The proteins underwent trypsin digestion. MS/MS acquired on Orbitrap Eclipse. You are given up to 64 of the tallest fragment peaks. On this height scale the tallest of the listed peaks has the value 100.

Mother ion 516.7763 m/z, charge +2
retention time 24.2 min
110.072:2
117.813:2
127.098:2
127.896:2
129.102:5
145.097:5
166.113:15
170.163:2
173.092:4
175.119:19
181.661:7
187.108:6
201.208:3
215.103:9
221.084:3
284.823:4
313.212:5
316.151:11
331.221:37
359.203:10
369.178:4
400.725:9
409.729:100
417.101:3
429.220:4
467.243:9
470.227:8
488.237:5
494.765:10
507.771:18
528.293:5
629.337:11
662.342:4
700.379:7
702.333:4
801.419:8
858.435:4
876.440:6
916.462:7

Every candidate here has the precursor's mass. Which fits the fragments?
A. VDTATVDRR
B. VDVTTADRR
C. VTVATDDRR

A: VDTATVDRR.

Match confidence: 99%
Peak annotations: 145.10 -> TA-CO internal | 173.09 -> TA internal | 175.12 -> y(1) | 187.11 -> a(2) | 215.10 -> b(2) | 313.21 -> y(2)-H2O | 316.15 -> b(3) | 331.22 -> y(2) | 359.20 -> y(6)^2 | 369.18 -> b(4)-H2O | 400.73 -> y(7)-H2O^2 | 409.73 -> y(7)^2 | 429.22 -> y(3)-NH3 | 467.24 -> y(8)^2 | 470.23 -> b(5)-H2O | 488.24 -> b(5) | 507.77 -> parent-H2O^2 | 528.29 -> y(4)-NH3 | 629.34 -> y(5)-NH3 | 700.38 -> y(6)-NH3 | 702.33 -> b(7) | 801.42 -> y(7)-NH3 | 858.44 -> b(8)